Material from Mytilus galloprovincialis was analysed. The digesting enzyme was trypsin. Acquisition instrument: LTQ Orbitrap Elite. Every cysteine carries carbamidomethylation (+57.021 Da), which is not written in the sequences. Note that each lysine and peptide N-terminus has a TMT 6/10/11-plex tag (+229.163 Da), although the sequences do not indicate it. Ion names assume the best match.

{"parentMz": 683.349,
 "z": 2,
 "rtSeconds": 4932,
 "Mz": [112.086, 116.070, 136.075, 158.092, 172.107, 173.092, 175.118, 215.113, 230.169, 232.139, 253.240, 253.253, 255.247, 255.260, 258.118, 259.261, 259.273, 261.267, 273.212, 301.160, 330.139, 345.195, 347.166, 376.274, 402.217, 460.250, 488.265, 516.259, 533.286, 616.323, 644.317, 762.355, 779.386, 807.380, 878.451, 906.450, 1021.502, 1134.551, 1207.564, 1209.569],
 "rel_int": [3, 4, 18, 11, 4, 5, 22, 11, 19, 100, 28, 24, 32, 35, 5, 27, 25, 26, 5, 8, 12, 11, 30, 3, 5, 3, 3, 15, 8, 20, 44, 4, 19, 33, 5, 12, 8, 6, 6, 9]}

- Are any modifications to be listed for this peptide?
  Yes. On the peptide: deamidation on N8.

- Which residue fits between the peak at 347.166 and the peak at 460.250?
  The difference is 113.084, which corresponds to leucine or isoleucine (L/I), residue mass 113.084.

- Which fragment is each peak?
  immonium R-NH3 (112.086) | immonium Y (136.075) | y1-NH3 (158.092) | y1 (175.118) | y2-NH3 (215.113) | intact tag (230.169) | y2 (232.139) | y3-NH3 (330.139) | b1 (345.195) | y3 (347.166) | b2 (402.217) | y4 (460.250) | a3 (488.265) | b3 (516.259) | a4 (616.323) | b4 (644.317) | a5 (779.386) | b5 (807.380) | a6 (878.451) | b6 (906.450) | y9 (1021.502) | b8 (1134.551)

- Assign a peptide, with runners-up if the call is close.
  DGNQYVIN(deam)GR [high]

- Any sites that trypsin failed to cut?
  None.

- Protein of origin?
  Acyl-CoA dehydrogenase family member 10 (MGAL_10B045120, A0A8B6H501), residues 186 to 195.